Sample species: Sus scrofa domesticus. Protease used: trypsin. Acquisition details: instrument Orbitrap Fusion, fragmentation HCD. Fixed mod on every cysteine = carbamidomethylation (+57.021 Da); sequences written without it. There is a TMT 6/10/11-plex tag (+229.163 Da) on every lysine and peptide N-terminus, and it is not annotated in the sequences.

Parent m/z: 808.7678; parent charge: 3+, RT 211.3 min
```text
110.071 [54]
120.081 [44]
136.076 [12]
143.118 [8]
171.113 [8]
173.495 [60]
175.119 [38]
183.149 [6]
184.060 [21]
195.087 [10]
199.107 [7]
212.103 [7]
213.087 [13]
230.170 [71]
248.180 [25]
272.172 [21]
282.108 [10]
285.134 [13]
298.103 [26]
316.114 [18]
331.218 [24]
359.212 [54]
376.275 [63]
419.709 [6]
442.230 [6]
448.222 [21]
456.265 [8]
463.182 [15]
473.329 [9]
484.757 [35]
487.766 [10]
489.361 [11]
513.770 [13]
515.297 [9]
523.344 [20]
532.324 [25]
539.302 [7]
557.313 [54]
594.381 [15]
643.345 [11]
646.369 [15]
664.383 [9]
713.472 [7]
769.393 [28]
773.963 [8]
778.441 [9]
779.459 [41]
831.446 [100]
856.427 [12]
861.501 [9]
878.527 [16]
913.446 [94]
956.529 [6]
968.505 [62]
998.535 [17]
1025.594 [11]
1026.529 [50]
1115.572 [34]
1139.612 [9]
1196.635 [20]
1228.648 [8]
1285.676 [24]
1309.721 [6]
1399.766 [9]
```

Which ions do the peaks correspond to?
110.07 imm H; 120.08 imm F; 143.12 int. GL-CO; 171.11 int. GL; 175.12 y1; 195.09 int. HG; 199.11 int. PT; 212.10 int. NP; 213.09 int. PD; 230.17 cleaved tag; 285.13 int. FH; 331.22 a1; 359.21 b1; 456.27 b2; 484.76 y8^2; 515.30 y4-NH3; 532.32 y4; 539.30 b3-H2O; 557.31 b3; 643.35 y11^2; 646.37 y5; 769.39 b5; 831.45 y7; 856.43 b6; 913.45 b7; 968.51 y8; 998.54 a8; 1026.53 b8; 1115.57 y9; 1139.61 b9; 1196.64 b10; 1228.65 y10; 1285.68 y11; 1309.72 b11

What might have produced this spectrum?
* EPTPDSGLLGLFHGQNPLFR (prob. 99%)